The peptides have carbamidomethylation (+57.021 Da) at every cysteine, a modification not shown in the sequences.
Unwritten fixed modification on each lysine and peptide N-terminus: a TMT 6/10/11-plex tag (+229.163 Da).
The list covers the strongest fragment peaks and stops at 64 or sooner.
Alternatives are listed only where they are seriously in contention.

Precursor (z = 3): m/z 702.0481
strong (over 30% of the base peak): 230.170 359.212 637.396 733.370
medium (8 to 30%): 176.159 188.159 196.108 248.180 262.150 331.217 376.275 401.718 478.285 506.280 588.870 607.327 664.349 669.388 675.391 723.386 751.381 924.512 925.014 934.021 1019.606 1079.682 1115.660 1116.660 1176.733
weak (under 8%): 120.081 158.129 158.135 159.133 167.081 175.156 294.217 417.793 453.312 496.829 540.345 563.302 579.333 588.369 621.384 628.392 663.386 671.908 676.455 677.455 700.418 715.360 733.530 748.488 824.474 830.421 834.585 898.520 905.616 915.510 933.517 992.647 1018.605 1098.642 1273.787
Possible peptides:
1. EFTGS[+79.9663]PPSSATKK: 0.99
Modified residues: phosphorylation on S5; Formula: C82[13C]12H154N18[15N]3O30P; Error: +0.1 ppm; Neutral mass: 2103.122 Da
Identified fragments: 376.275 y1 | 733.530 y2 | 834.585 y3 | 417.793 y3^2 | 905.616 y4 | 453.312 y4^2 | 992.647 y5 | 496.829 y5^2 | 1079.682 y6 | 540.345 y6^2 | 1176.733 y7 | 588.870 y7^2 | 1273.787 y8 | 637.396 y8^2 | 359.212 b1 | 506.280 b2 | 607.327 b3 | 664.349 b4 | 628.392 y8-18^2 | 671.908 y9-98^2 | 700.418 y10-98^2 | 824.474 y12-98^2 | 733.370 b5-98 | 830.421 b6-98 | 331.217 a1 | 478.285 a2 | 579.333 a3 | 669.388 p-98^3 | 120.081 imm. F | 230.170 tag ion

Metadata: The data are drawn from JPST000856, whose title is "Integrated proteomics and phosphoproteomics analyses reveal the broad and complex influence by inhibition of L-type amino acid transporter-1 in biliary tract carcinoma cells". The biological material was derived from Homo sapiens. Experimental condition: strain: KKU-213; material: biliary tract cancer cells; extract: IMAC phosphopeptide enrichment. The proteins underwent trypsin digestion. For these measurements the instrument was Q Exactive.